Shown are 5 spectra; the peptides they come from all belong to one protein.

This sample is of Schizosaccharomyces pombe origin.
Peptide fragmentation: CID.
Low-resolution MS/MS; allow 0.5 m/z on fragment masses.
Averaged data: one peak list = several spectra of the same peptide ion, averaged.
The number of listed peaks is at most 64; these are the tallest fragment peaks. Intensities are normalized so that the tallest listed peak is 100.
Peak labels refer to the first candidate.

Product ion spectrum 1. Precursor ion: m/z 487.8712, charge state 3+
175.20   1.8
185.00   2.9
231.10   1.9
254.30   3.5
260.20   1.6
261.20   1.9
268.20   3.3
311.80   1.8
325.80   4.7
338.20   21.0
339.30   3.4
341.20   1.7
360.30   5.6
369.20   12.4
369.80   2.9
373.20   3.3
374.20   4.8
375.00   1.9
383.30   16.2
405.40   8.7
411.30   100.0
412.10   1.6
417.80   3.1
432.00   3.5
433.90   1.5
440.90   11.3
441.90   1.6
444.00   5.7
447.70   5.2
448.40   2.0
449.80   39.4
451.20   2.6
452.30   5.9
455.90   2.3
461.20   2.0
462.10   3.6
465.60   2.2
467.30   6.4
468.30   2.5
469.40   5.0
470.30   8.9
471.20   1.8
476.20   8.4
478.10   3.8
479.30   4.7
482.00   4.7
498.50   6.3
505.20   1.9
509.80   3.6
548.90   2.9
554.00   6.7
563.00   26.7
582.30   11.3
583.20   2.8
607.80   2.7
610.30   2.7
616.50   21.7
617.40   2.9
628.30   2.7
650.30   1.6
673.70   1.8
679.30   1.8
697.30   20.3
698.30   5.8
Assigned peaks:
y2+	338.20
b7++	383.30
y10+++	411.30
y6++	417.80
b8++	440.90
y11+++	449.80
y7++	461.20
y3+	467.30
y3+ isotope	468.30
y8++	509.80
b10++	563.00
y4+	582.30
y4+ isotope	583.20
b6-H2O+	610.30
y10++	616.50
b6+	628.30
y5+	697.30
y5+ isotope	698.30
What it could be:
1) DDGRPSHDDEYR, probability 0.99

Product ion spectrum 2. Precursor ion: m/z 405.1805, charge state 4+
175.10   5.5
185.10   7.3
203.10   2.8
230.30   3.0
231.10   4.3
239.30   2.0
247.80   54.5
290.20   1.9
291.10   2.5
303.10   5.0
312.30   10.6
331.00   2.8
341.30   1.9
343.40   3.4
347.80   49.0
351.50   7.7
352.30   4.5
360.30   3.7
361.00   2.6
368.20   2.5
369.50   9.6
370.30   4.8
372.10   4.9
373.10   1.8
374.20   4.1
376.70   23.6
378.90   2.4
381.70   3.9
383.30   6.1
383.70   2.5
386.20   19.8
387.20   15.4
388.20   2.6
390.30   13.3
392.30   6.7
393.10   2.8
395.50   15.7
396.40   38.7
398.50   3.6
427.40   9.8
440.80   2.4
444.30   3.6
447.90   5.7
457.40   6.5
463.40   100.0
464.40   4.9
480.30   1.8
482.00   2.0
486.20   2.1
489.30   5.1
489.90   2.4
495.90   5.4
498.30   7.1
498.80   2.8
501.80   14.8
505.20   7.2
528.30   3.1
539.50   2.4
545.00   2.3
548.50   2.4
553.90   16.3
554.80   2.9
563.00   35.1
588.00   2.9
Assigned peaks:
y1+	175.10
b2+	231.10
y3++	247.80
y4++	312.30
y6++	427.40
y11+++	463.40
y12+++	501.80
b10-H2O++	553.90
b10++	563.00
What it could be:
1) DDGRPSHDDEYRR, probability 0.99

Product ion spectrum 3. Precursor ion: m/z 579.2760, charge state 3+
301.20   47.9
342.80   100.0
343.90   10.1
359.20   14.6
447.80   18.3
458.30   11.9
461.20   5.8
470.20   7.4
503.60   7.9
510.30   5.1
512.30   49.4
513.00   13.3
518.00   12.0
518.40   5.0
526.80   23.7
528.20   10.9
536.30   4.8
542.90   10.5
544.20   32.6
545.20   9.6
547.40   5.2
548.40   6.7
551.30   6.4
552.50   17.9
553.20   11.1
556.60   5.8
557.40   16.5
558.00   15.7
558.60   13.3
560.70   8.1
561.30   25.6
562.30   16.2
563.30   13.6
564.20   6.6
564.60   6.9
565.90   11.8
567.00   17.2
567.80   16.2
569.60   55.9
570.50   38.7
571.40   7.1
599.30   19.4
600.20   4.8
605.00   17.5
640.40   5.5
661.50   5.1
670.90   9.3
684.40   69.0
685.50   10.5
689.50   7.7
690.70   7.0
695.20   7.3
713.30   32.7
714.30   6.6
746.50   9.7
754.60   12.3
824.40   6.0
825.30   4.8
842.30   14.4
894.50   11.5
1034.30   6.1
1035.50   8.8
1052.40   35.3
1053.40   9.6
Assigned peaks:
y6++	342.80
y3+	359.20
y8++	447.80
y4+	458.30
b9-H2O++	461.20
b9++	470.20
y9++	512.30
b10++	526.80
b5+	528.20
y10++	569.60
b6+	599.30
b6+ isotope	600.20
y11++	605.00
y12++	640.40
y6+	684.40
y6+ isotope	685.50
b7-H2O+	695.20
b7+	713.30
b7+ isotope	714.30
y14++	746.50
b8-H2O+	824.40
b8+	842.30
y8+	894.50
b10+	1052.40
b10+ isotope	1053.40
What it could be:
1) EDPDAANEPLPEVPSR, probability 0.99

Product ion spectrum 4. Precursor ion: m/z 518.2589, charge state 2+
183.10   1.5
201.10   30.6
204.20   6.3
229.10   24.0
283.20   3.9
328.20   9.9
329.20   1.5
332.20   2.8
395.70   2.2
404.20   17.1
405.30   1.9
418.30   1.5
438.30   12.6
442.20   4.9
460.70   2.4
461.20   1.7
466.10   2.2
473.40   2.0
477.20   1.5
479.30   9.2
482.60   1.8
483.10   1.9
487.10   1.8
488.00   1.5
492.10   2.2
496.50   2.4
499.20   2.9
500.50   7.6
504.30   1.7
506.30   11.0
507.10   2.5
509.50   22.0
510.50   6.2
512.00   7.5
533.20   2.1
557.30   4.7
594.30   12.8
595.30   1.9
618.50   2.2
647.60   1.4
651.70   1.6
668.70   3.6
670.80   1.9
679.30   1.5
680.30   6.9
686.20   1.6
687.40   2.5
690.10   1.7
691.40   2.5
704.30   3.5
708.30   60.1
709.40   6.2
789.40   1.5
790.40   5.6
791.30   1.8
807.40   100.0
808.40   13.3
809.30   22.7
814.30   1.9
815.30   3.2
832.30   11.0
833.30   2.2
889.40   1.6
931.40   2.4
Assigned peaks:
a2+	201.10
y2+	204.20
b2+	229.10
b3+	328.20
y3+	332.20
y7++	404.20
b4+	442.20
y4+	479.30
prec-H2O++	509.50
b5+	557.30
y5+	594.30
y5+ isotope	595.30
b6-NH3+	687.40
y6-NH3+	691.40
b6+	704.30
y6+	708.30
y6+ isotope	709.40
y7-NH3+	790.40
y7-NH3+ isotope	791.30
y7+	807.40
y7+ isotope	808.40
b7-NH3+	815.30
b7+	832.30
b7+ isotope	833.30
What it could be:
1) DIVNDFQGK, probability 0.99

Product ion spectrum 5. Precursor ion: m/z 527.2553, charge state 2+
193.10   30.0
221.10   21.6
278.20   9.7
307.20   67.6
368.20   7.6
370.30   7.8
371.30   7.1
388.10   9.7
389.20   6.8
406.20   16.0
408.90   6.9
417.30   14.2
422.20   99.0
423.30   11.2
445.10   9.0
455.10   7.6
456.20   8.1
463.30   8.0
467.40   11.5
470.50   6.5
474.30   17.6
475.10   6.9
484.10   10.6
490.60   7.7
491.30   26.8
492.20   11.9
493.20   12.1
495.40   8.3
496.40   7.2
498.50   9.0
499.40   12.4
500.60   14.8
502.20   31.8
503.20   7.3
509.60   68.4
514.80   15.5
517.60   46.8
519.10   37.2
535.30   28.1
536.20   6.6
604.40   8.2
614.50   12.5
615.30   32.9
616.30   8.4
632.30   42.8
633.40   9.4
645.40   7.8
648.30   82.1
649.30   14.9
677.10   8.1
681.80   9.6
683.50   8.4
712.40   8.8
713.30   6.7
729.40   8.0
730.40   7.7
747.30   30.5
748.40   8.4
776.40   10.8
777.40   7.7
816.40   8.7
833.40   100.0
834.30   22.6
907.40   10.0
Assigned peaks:
a2+	193.10
b2+	221.10
b3+	278.20
y2+	307.20
b4-H2O+	388.10
b4+	406.20
y7++	417.30
y3+	422.20
y3+ isotope	423.30
a5+	491.30
b5-NH3+	502.20
b5-NH3+ isotope	503.20
y4+	535.30
y4+ isotope	536.20
b6-NH3+	615.30
b6-NH3+ isotope	616.30
b6+	632.30
b6+ isotope	633.40
y5+	648.30
y5+ isotope	649.30
b7-H2O+	729.40
b7+	747.30
b7+ isotope	748.40
y6+	776.40
y7-NH3+	816.40
y7+	833.40
y7+ isotope	834.30
b8+	907.40
What it could be:
1) GYGQILDC[Carbamidomethyl]K, probability 0.99

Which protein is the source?
Pre-mRNA-splicing factor srp2 (srp2, P78814).

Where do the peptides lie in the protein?
GYGQILDCK (26-34), DIVNDFQGK (52-60), EDPDAANEPLPEVPSR (168-183), DDGRPSHDDEYR (278-289), DDGRPSHDDEYRR (278-290).

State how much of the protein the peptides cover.
Covered residues: 47/365 (13%).